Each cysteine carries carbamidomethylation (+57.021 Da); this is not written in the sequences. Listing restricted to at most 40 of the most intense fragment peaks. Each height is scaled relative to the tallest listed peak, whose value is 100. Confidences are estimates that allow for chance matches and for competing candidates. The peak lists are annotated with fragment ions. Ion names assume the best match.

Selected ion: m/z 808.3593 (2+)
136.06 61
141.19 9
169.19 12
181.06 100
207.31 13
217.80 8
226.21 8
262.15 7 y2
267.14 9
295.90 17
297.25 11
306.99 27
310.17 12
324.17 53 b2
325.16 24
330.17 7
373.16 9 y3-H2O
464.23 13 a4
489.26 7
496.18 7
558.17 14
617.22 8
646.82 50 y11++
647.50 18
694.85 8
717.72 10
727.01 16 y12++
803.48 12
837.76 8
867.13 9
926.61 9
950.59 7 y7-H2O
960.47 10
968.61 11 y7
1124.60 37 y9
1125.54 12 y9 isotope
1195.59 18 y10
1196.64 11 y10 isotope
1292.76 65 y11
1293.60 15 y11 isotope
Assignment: YCPAGVYEWVEDK (confident)
PTMs: only the fixed ones
Calculated monoisotopic mass: 1614.7024 Da
Mass error: +1.0 ppm
Bonds covered: 6 of 12
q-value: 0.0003
Observed mass: 1614.704 Da
Order not fixed by the main ion series: G5-V6, Y7-E11, D12-K13

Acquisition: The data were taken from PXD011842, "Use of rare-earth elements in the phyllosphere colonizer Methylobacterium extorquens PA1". Sample source (organism): Methylorubrum extorquens PA1. Conditions of this sample: strain: PA1; material: bacterial cells. Proteins were cut into peptides with trypsin. Measured on Orbitrap Fusion (HCD). MS2 resolution: low (0.5 m/z tolerance).